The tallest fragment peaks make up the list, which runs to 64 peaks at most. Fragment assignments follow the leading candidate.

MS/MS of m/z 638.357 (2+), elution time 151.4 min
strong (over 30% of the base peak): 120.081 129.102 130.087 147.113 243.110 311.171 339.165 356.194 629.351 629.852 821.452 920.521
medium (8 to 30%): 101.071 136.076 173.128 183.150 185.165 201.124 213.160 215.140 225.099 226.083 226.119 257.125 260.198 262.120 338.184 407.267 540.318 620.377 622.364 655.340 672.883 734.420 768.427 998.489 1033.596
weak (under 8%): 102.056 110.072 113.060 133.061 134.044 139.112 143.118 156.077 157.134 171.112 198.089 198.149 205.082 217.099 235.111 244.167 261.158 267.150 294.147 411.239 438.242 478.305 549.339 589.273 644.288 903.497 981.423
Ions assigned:
mz,ion
147.113,y1
260.198,y2
407.267,y3
478.305,y4
549.339,y5
620.377,y6
734.420,y7
821.452,y8
920.521,y9
1033.596,y10
243.110,b2
356.194,b3
129.102,y1-H2O
130.087,y1-NH3
903.497,y9-NH3
225.099,b2-H2O
226.083,b2-NH3
338.184,b3-H2O
339.165,b3-NH3
101.071,a1
629.351,precursor-H2O++
185.165,internal IV-CO
213.160,internal IV
257.125,internal NAA
261.158,internal FL
120.081,imm F
629.852,precursor-H2O++ isotope
Best hit: QNIVSNAAAFLK
Match probability: 0.99
Other candidates: nothing close
Mods: none | Monoisotopic mass: 1274.6983 Da | Intensity explained: 68% | Species: Homo sapiens

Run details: Origin (species): Homo sapiens. Precursors were fragmented using HCD.